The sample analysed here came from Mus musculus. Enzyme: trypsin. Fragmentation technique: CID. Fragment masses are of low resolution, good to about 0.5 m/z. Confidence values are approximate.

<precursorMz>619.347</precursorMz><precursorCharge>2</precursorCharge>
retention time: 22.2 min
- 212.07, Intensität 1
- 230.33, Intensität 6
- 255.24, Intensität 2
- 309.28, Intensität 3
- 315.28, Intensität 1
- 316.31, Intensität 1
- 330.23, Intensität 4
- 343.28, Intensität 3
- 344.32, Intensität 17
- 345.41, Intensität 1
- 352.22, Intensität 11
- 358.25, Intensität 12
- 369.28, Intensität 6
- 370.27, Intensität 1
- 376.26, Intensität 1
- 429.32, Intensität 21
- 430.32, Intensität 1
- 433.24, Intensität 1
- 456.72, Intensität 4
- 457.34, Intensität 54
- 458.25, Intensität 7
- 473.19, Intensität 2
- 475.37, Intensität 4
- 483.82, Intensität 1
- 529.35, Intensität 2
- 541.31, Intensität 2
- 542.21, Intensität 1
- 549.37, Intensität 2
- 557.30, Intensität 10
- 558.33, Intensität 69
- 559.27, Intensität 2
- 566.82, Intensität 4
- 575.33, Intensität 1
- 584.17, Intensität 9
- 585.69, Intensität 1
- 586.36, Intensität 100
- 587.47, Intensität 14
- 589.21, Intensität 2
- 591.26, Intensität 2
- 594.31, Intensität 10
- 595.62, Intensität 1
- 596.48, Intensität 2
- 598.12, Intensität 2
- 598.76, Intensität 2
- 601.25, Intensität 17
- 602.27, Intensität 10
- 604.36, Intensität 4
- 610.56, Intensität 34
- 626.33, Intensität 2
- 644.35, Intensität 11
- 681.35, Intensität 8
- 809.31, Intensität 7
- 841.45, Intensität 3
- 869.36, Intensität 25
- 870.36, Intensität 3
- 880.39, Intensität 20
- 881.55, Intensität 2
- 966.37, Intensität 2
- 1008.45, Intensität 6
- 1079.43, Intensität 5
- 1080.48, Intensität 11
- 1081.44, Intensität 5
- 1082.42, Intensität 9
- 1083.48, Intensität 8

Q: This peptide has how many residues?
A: Length: 9 residues.

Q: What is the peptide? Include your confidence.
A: [+229.1629]-QAQSPQPPR
Posterior probability: 99%
Close rivals: none close

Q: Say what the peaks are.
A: 330.23 = a1, 352.22 = y3-NH3, 358.25 = b1, 369.28 = y3, 370.27 = y3 M+1, 429.32 = b2, 430.32 = b2 M+1, 529.35 = a3, 557.30 = b3, 594.31 = y5, 610.56 = precursor-H2O++, 626.33 = b4-H2O, 644.35 = b4, 681.35 = y6, 809.31 = y7, 841.45 = a6, 869.36 = b6, 870.36 = b6 M+1, 880.39 = y8, 881.55 = y8 M+1, 966.37 = b7

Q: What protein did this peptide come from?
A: Synapsin-3 (Syn3, Q8JZP2), residues 443 to 451.